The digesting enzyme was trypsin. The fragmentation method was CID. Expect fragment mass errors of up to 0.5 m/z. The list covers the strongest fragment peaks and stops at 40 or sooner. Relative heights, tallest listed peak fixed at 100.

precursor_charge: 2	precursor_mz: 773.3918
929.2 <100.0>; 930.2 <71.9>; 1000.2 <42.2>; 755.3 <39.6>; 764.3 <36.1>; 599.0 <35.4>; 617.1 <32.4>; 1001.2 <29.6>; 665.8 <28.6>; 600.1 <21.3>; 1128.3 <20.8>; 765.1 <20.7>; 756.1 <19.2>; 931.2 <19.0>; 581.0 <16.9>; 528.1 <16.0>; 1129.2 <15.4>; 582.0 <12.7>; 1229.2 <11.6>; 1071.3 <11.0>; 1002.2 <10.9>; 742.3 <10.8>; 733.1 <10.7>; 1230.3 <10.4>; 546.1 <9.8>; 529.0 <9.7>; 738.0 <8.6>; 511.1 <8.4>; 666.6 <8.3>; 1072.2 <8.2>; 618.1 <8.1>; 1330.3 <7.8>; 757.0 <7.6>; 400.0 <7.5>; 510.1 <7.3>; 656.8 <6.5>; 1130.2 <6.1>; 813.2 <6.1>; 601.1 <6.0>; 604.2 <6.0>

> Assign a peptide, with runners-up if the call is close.
1) SQTTGAAPVEGETVAK (secure, 99%)

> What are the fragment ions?
528.1 -> b6-H2O, 546.1 -> b6, 599.0 -> b7-H2O, 604.2 -> y6, 617.1 -> b7, 618.1 -> b7 13C, 656.8 -> y14-H2O++, 665.8 -> y14++, 733.1 -> y7, 764.3 -> precursor-H2O++, 813.2 -> b9, 929.2 -> y9, 930.2 -> y9 13C, 1000.2 -> y10, 1001.2 -> y10 13C, 1071.3 -> y11, 1072.2 -> y11 13C, 1128.3 -> b12 or y12, 1229.2 -> b13, 1230.3 -> b13 13C, 1330.3 -> y14

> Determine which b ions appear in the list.
b6, b7, b9 and b13.

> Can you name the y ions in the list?
y6, y7, y9, y10, y11 and y14.